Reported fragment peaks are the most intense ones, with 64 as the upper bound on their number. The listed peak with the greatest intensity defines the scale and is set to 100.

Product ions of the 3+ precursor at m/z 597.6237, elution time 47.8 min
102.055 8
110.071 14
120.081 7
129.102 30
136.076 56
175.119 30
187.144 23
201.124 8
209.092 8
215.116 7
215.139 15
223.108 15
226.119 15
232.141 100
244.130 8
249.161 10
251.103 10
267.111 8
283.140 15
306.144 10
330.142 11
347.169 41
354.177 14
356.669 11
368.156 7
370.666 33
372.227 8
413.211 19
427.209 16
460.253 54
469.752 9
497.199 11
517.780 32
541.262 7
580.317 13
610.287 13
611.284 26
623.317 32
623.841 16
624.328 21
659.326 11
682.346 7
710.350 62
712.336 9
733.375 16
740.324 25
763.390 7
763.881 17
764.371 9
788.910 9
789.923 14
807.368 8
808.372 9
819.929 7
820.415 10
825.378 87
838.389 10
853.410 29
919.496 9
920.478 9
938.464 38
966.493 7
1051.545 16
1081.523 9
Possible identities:
1) DKTEHELLDSYIDGR - almost certain, 99%
Molecular formula: C76H119N21O29
Calculated monoisotopic mass: 1789.8483 Da
Precursor error: +0.6 ppm
Bond coverage: 12 of 14
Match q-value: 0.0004
Protein match: Prothrombin (F2, A0A6P9EW85)
Protein's organism: Zalophus californianus
Residues the ladder does not order: D1-K2, T3-E4
Matched peaks: 175.12 y1+ +R; 232.14 y2+ +G; 347.17 y3+ +D; 460.25 y4+ +I; 623.32 y5+ +Y; 710.35 y6+ +S; 825.38 y7+ +D; 938.46 y8+ +L; 1051.55 y9+ +L; 659.33 y11++ +HE; 244.13 b2+ +DK; 611.28 b5+ +TEH; 306.14 b5++; 740.32 b6+ +E; 370.67 b6++; 853.41 b7+ +L; 427.21 b7++; 966.49 b8+ +L; 1081.52 b9+ +D; 541.26 b9++; 215.12 y2-NH3+; 330.14 y3-NH3+; 807.37 y7-H2O+; 226.12 b2-H2O+; 223.11 int. SY-CO; 251.10 int. SY; 267.11 int. EH; 368.16 int. TEH; 497.20 int. TEHE; 102.06 imm E; 110.07 imm H; 136.08 imm Y

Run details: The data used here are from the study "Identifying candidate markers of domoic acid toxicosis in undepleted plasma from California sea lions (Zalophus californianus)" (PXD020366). Biological source: Zalophus californianus. Re-analysis of undepleted plasma from California sea lions with or without chronic domoic acid toxicosis, to find candidate protein markers of the disease. 31 plasma samples (14 with toxicosis, 17 without) were analysed in randomized order by label-free shotgun proteomics, with a pooled sample as technical replicate. Recorded for this sample: material: plasma, undepleted. The proteins were cleaved with trypsin. The mass spectrometer was Orbitrap Fusion Lumos.